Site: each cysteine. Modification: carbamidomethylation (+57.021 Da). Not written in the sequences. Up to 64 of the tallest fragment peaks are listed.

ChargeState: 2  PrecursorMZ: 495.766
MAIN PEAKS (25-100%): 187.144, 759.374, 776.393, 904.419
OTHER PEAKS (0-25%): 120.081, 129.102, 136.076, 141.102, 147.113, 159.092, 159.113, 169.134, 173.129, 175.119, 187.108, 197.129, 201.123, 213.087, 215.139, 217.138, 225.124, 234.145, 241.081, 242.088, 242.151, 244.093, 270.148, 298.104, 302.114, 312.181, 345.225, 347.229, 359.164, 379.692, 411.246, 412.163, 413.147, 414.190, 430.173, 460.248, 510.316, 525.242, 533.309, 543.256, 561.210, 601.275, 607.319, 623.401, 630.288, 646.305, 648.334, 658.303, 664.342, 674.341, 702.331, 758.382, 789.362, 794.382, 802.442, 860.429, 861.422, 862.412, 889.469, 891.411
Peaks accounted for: y1 = 147.113 | y2 = 234.145 | y3 = 347.229 | y4 = 533.309 | y5 = 648.334 | y6 = 776.393 | y7 = 889.469 | b2 = 215.139 | y1-H2O = 129.102 | y6-H2O = 758.382 | y6-NH3 = 759.374 | y6-H2O^2+ = 379.692 | b2-H2O = 197.129 | a2 = 187.144 | internal-IS-CO = 173.129 | internal-IS = 201.123 | internal-LQ = 242.151 | internal-QD = 244.093 | internal-DW = 302.114 | internal-QDW = 430.173 | internal-LQDW = 543.256 | Imm-W = 159.092
Proposed sequence: TLQDWISK
Assignment confidence: firm, 99%
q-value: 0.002
Source protein: Signal recognition particle receptor subunit beta (LOC113498464, A0A7E5W0W9)
Protein positions: 242-249
Organism: Trichoplusia ni
Residues whose order the peaks leave open: none

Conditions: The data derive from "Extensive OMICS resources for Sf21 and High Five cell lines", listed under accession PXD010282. Organisms in this study: Spodoptera frugiperda and Trichoplusia ni. Conditions of this sample: strain: High Five; material: cells; extract: tryptic peptides, high pH reversed-phase prefractionated; method: MaxQuant Andromeda peak list, HCD FTMS. Enzymatic digestion was performed using trypsin. These are deconvoluted peaks, so an ion of higher charge, the precursor included, can appear at its 1+ m/z.